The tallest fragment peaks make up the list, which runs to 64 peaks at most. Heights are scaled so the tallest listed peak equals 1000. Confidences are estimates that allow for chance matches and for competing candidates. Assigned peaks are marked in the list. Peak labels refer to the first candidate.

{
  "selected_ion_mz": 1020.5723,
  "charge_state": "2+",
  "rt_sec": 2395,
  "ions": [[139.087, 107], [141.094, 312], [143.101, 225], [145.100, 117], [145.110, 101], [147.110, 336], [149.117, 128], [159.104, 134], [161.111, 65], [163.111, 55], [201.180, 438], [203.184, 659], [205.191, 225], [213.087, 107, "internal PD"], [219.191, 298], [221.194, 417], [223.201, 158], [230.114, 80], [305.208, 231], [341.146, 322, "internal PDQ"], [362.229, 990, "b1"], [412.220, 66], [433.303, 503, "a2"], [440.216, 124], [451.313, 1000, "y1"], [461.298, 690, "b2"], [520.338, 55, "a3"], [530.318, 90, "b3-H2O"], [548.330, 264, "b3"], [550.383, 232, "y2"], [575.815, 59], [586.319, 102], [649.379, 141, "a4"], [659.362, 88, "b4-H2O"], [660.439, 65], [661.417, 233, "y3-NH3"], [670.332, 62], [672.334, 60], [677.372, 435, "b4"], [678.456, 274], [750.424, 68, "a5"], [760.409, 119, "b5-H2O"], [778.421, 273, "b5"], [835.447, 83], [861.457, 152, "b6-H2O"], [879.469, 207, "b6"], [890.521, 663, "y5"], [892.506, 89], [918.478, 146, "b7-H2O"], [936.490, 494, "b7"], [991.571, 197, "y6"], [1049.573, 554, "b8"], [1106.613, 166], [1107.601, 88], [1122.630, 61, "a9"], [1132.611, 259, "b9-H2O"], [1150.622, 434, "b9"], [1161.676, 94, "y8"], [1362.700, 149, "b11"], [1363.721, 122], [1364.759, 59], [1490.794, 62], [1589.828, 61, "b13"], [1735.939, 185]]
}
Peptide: (itraq8)-GVSETTGLTPDQVK(itraq8) (0.99)
Calculated monoisotopic mass: 2039.1360 Da | Explained intensity: 61% | Order not shown by the fragments: P10-D11

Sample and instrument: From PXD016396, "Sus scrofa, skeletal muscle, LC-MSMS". The origin of the sample is Sus scrofa domesticus. Muscle lysed in SDS/urea buffer with PMSF, reduced with TCEP, alkylated with iodoacetamide, trypsin digested, iTRAQ 8-plex labelled, pooled and fractionated; nano-LC-MS/MS on an Orbitrap instrument. Recorded for this sample: run type: fraction series; strain: Duroc x Landrace x Large White crossbred; material: longissimus dorsi skeletal muscle; multiplexed diets: control (1.31% lysine), lysine deficiency (0.83% lysine), lysine rescue, pooled reference; fraction: 10. The digest was prepared with trypsin. Run on Orbitrap Fusion, fragmented with HCD.